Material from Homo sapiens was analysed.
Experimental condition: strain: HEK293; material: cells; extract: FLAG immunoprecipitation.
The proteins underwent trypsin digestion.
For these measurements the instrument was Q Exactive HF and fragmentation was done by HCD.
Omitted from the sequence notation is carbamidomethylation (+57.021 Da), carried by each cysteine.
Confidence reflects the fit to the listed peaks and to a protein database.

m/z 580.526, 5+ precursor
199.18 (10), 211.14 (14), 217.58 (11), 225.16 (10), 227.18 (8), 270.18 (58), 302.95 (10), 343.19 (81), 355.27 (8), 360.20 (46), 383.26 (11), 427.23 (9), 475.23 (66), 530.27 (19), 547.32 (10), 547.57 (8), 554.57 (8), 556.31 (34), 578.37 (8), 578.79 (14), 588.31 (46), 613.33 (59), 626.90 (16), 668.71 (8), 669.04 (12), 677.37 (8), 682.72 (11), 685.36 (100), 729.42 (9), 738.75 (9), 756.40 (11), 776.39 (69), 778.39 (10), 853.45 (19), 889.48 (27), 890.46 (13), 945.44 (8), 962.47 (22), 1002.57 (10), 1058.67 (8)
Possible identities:
- KFDKWQEPPPVKQVKPLPAPLDGQR	highly likely, 90%
Modifications: none
Intensity explained: 50%
Backbone bonds with an ion: 8 of 24
Protein: U4/U6 small nuclear ribonucleoprotein Prp31 (PRPF31, Q8WWY3)
Location: 327-351
Protein's organism: Homo sapiens
Order not fixed by the main ion series: K1-E7, P9-L17, G23-R25
Peak annotations: 360.20: y3; 475.23: y4; 588.31: y5; 685.36: y6; 343.19: y6²⁺; 756.40: y7; 853.45: y8; 427.23: y8²⁺; 962.47: b7; 530.27: b8²⁺; 682.72: b17³⁺; 738.75: b19³⁺; 945.44: b7-NH3; 211.14: internal PL